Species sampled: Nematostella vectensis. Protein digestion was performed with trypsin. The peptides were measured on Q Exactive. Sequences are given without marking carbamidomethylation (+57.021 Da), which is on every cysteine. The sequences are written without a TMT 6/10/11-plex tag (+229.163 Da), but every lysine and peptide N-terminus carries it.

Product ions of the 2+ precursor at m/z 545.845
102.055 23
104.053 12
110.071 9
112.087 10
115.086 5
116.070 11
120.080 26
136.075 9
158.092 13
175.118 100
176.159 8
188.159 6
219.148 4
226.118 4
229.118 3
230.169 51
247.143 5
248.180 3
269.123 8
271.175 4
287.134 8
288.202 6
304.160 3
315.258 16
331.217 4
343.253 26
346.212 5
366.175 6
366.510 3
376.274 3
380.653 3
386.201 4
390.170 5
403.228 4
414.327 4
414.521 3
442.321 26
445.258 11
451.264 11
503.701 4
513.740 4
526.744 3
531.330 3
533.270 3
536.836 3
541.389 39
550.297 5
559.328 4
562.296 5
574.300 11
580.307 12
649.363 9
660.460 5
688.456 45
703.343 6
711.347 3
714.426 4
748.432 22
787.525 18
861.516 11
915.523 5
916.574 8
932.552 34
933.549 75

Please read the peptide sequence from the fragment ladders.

At charge 2+, a precursor m/z of 545.845 gives a neutral mass of 1089.675 Da.

From the C-terminus, the y series, with water plus one proton (19.018) as its origin:
y1 175.118: +156.100 = R
y2 304.160: +129.042 = E
y3 403.228: +99.068 = V
y4 550.297: +147.069 = F
y5 649.363: +99.066 = V
y6 748.432: +99.069 = V
From the last y ion to the intact peptide (MH+): 342.25 = L/I with the terminal +229.16

b fragments, read from the N-terminus, starting with one proton (1.007):
b1 343.253: +342.246 = L/I with the terminal +229.16
b2 442.321: +99.068 = V
b3 541.389: +99.068 = V
b4 688.456: +147.067 = F
b5 787.525: +99.069 = V
b6 916.574: +129.049 = E
Step from the final b ion to the whole peptide (MH+ - H2O): 156.10 = R

The peptide in the match is LVVFVER, at 1089.675 Da by calculation. The steps do not tell L from I, so the letters chosen there are not shown by the ladders.

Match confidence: confident, 99%
Peaks accounted for:
mz,ion
175.118,y1
304.160,y2
403.228,y3
550.297,y4
649.363,y5
748.432,y6
343.253,b1
442.321,b2
541.389,b3
688.456,b4
787.525,b5
916.574,b6
158.092,y1-NH3
287.134,y2-NH3
386.201,y3-NH3
533.270,y4-NH3
315.258,a1
414.327,a2
660.460,a4
536.836,prec-H2O²⁺
219.148,int. VF-CO
229.118,int. VE
247.143,int. VF
346.212,int. VVF
102.055,immonium E
112.087,immonium R-NH3
120.080,immonium F
230.169,tag ion